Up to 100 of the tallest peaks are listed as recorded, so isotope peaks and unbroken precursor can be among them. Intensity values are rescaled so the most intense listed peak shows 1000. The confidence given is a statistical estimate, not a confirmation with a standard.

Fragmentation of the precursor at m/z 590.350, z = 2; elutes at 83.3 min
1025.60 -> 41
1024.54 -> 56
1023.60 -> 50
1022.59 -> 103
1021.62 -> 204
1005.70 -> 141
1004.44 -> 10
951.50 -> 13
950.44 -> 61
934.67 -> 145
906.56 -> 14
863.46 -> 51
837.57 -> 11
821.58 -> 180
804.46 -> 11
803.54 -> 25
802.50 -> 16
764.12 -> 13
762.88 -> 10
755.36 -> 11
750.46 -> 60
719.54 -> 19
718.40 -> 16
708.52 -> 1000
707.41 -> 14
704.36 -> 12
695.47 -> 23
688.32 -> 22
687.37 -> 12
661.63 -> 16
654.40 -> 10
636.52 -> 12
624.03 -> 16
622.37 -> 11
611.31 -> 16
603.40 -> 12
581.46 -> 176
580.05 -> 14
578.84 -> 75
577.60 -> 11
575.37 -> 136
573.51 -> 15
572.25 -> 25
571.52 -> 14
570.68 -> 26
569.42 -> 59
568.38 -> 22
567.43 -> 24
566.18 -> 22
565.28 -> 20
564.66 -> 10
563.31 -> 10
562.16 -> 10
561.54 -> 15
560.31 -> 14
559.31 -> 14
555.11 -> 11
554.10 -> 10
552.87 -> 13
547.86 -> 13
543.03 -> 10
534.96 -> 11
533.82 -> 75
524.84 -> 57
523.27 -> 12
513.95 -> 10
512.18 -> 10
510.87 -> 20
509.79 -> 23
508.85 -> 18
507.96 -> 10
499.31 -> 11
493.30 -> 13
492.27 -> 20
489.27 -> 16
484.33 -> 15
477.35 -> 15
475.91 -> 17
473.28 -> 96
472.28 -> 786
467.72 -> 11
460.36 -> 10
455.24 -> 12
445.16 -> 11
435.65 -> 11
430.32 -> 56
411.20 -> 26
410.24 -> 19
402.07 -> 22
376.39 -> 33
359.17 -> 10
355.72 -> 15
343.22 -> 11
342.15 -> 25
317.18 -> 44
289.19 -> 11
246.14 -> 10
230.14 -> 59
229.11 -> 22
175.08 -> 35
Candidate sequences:
* [TMT6plex]-SLYDILAR (confidence 99%)
Modifications: a TMT 6/10/11-plex tag on the N-terminus | Calculated monoisotopic mass: 1178.6862 Da | Share of listed intensity explained: 62% | Backbone bonds with an ion: 6 of 7 | Protein match: Beta-galactosidase (GLB1, P16278) | Location: 292-299 | Organism: Homo sapiens | Measured neutral mass: 1178.685 Da | Peptide ends: one end was not made by the enzyme | Residues the ladder does not order: Y3-D4
Ion assignments:
y1: 175.08
y2-NH3: 229.11
b1: 317.18
y3-NH3: 342.15
b2: 430.32
y4: 472.28
y4 M+1: 473.28
y5-H2O: 569.42
b3-H2O: 575.37
precursor-H2O^2+: 581.46
b4: 708.52
y6: 750.46
b5-H2O: 803.54
b5-H2O M+1: 804.46
b5: 821.58
y7: 863.46
b6: 934.67
b7: 1005.70

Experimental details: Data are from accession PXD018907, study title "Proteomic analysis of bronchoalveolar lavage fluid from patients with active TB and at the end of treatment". Source organism: Homo sapiens. Sample conditions: material: bronchoalveolar lavage fluid supernatant; mixed groups: active TB pretreatment and end of treatment in one TMT set; extract: albumin and IgG depleted, C18 StageTip fractionated peptides; fraction: fraction 7. The proteins were cleaved with trypsin. These are CID spectra acquired on Orbitrap Fusion Lumos. The fragment scans are low resolution (about ±0.5 m/z).